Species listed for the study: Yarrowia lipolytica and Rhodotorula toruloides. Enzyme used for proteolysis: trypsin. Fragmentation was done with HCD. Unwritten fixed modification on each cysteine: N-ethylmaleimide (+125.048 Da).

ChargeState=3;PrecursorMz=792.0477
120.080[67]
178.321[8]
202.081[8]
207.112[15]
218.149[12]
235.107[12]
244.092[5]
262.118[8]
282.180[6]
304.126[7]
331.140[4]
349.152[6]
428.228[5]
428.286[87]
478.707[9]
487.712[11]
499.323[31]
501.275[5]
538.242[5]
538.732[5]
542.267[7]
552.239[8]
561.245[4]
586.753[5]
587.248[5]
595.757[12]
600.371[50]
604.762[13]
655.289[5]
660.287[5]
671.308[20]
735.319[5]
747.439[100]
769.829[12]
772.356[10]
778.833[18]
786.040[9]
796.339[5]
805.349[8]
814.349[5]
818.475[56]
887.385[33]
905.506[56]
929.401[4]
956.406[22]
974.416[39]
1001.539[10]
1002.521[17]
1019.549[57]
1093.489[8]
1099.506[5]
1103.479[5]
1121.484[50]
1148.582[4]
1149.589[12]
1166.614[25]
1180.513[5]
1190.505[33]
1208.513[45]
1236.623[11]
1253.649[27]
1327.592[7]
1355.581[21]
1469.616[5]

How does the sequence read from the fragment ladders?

The neutral mass is 2373.121 Da for the 3+ precursor at m/z 792.0477.

Stepping through the y ions from the C-terminus, beginning from water plus a proton (19.018):
y2 218.149: +199.131 = a gap that may be A + K (this step gives no order)
y4 428.286: +210.137 = a gap that may be L/I + P (this step gives no order)
y5 499.323: +71.037 = A
y6 600.371: +101.048 = T
y7 747.439: +147.068 = F
y8 818.475: +71.036 = A
y9 905.506: +87.031 = S
y10 1019.549: +114.043 = N
y11 1166.614: +147.065 = F
y12 1253.649: +87.035 = S
Delta mass, final y ion to intact peptide (MH+): 1120.48 = an unread stretch

b series read N-terminus first; origin at a proton (1.007):
b ion 428.228: +427.221 = an unread stretch
b ion 542.267: +114.039 = N
b ion 671.308: +129.041 = E
b ion 772.356: +101.048 = T
b ion 887.385: +115.029 = D
b ion 974.416: +87.031 = S
b ion 1121.484: +147.068 = F
b ion 1208.513: +87.029 = S
b ion 1355.581: +147.068 = F
b ion 1469.616: +114.035 = N

So far the sequence reads [427.221]NETDSFSFNSAFTA[210.137][199.131], with masses in place of the unread parts.

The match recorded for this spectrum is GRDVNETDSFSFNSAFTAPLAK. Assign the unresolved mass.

427.221: GRDV, 427.218 by calculation
210.137: PL, 210.137 by calculation
199.131: AK, 199.132 by calculation
Peptide mass: 2373.124 Da (calculated).

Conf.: near certain
Assigned peaks: 218.149 = y2, 428.286 = y4, 499.323 = y5, 600.371 = y6, 747.439 = y7, 818.475 = y8, 905.506 = y9, 1019.549 = y10, 1166.614 = y11, 1253.649 = y12, 428.228 = b4, 542.267 = b5, 671.308 = b6, 772.356 = b7, 887.385 = b8, 974.416 = b9, 487.712 = b9++, 1121.484 = b10, 561.245 = b10++, 1208.513 = b11, 604.762 = b11++, 1355.581 = b12, 1469.616 = b13, 735.319 = b13++, 778.833 = b14++, 814.349 = b15++, 1001.539 = y10-H2O, 1002.521 = y10-NH3, 501.275 = y10-H2O++, 1149.589 = y11-NH3, 1236.623 = y12-NH3, 956.406 = b9-H2O, 478.707 = b9-H2O++, 1103.479 = b10-H2O, 552.239 = b10-H2O++, 1190.505 = b11-H2O, 595.757 = b11-H2O++, 769.829 = b14-H2O++, 805.349 = b15-H2O++, 929.401 = b17-H2O++, 1093.489 = a10, 1180.513 = a11, 1327.592 = a12, 786.040 = precursor-H2O+++, 202.081 = NS internal, 207.112 = SF-CO internal, 235.107 = SF internal, 244.092 = NE internal, 262.118 = FN internal, 282.180 = APL internal, 331.140 = SFN-H2O internal, 349.152 = SFN internal, 120.080 = immonium F